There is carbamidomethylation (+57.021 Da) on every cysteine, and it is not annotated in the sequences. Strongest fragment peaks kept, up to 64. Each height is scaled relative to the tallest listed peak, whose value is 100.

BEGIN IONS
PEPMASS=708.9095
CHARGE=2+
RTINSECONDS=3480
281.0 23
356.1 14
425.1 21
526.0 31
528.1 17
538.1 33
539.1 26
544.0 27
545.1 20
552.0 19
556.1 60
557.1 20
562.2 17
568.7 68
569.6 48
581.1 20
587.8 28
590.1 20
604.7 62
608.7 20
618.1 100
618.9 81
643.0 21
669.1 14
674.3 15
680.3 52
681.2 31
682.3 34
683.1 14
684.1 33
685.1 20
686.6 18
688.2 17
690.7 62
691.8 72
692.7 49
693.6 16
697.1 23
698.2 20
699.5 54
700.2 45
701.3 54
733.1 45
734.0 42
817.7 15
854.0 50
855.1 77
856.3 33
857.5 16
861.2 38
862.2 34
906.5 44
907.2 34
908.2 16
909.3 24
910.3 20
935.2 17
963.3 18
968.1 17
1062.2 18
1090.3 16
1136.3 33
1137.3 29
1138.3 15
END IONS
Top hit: IEISIKPGAQVVY - 99%
Formula: C66H109N15O19
Intensity explained: 26%
Cleavages seen: 6 of 12
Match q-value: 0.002
Measured neutral mass: 1415.804 Da
Peptide ends: one end was not made by the enzyme
Stretches of unproven order: I1-E2, S4-I5, P7-A9, Q10-V11, V12-Y13
Interpreted peaks:
m/z 568.7: b11^2
m/z 556.1: b5
m/z 699.5: precursor-18^2
m/z 733.1: y7
m/z 861.2: y8
m/z 1136.3: b11
m/z 538.1: b5-18
m/z 684.1: b6
m/z 1137.3: b11+i
m/z 587.8: y11^2
m/z 909.3: b9
m/z 281.0: y2
m/z 425.1: b4-18
m/z 557.1: b5+i
m/z 528.1: a5
m/z 356.1: b3

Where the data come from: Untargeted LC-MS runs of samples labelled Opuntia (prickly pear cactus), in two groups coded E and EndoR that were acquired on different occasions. Digestion enzyme: trypsin. The fragments were produced by CID. Fragment tolerance: 0.5 m/z.